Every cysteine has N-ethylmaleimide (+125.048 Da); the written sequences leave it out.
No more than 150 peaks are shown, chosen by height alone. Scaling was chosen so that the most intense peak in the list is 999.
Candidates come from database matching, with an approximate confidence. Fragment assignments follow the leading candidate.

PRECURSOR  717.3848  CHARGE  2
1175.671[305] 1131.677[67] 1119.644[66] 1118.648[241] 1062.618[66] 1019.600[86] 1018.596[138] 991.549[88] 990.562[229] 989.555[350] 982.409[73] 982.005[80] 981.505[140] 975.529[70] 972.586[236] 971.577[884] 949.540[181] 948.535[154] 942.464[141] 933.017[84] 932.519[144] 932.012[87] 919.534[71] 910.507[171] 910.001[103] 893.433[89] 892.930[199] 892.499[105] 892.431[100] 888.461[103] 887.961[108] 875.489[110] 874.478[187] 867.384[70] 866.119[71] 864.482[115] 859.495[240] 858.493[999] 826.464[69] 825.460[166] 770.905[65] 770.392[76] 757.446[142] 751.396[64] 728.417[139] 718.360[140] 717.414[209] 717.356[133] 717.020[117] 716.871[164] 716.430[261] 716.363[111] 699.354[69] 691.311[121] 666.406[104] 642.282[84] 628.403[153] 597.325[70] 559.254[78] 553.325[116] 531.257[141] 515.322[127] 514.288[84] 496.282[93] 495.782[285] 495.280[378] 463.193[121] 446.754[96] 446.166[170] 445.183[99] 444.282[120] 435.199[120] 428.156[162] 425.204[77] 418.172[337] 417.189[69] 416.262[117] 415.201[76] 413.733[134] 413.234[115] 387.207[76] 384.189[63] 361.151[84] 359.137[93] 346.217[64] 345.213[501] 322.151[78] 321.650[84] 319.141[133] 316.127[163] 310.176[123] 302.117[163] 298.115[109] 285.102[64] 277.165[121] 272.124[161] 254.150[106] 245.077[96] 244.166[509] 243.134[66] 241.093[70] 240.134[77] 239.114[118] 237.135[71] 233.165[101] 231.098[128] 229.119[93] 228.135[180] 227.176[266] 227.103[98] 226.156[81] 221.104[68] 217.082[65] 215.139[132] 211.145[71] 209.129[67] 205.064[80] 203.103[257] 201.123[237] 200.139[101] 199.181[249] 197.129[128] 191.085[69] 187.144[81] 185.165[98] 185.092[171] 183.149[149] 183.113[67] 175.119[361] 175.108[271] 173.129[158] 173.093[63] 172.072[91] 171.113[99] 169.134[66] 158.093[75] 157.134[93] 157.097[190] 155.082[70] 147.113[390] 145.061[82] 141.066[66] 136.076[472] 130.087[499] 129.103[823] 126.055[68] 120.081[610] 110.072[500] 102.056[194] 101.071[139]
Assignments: 102.06 (E immonium); 120.08 (F immonium); 129.10 (y1-H2O); 130.09 (y1-NH3); 145.06 (b2); 147.11 (y1); 226.16 (y2-H2O); 241.09 (b3-H2O); 244.17 (y2); 298.12 (b4-H2O); 316.13 (b4); 319.14 (internal-NGF); 345.21 (y3); 346.22 (y3 iso1); 435.20 (a5); 444.28 (y4); 445.18 (b5-H2O); 446.17 (b5-NH3); 463.19 (b5); 515.32 (y5); 559.25 (b6-NH3); 628.40 (y6); 757.45 (y7); 858.49 (y8); 859.50 (y8 iso1); 971.58 (y9); 972.59 (y9 iso1); 1118.65 (y10); 1119.64 (y10 iso1); 1175.67 (y11)
Best hit: GSNGFITELAVTPK
Confidence: 0.99
PTMs: none; Cleavages seen: 12 of 13; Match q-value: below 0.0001; Protein's organism: Drosophila melanogaster; Precursor neutral mass: 1432.755 Da; Order not shown by the fragments: G1-S2

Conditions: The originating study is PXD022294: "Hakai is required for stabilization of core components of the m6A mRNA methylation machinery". In terms of species, the sample is from Drosophila melanogaster. Conditions of this sample: strain: S2R+; material: cells; genotype: control knockdown (lacZ dsRNA). The digestion used trypsin. The instrument in this experiment was Q Exactive Plus; ions were fragmented by HCD.